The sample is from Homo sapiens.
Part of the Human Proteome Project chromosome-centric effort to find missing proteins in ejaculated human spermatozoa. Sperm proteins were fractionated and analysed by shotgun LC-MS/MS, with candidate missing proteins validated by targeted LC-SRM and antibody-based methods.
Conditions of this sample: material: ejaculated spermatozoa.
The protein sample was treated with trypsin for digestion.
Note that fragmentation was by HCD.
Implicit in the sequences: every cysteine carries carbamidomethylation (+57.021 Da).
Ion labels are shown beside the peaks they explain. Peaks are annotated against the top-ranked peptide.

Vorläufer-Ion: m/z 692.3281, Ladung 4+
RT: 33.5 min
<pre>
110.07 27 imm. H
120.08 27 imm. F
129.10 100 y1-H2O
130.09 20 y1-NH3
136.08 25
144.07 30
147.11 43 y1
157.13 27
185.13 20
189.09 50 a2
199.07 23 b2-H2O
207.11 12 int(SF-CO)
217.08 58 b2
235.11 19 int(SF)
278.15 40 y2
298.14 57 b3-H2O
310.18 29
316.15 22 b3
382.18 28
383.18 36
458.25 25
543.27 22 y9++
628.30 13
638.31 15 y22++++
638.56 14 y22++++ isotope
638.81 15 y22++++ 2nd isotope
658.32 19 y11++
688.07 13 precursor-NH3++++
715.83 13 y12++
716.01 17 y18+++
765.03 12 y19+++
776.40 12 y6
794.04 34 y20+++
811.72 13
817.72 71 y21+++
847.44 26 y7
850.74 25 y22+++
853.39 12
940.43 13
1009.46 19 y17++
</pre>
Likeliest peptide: DTVASFKESNEKDTETHAQLQEMK
Probability: 99%
Mods: none
Formula: C115H184N32O45S
Precursor mass error: +0.7 ppm
Share of listed intensity explained: 75%
Protein match: Coiled-coil domain-containing protein 136 (CCDC136, Q96JN2)
Position in protein: 462-485
Measured neutral mass: 2765.283 Da
Order not shown by the fragments: D1-T2, E8-K12, T14-E15, T16-H17, Q19-E22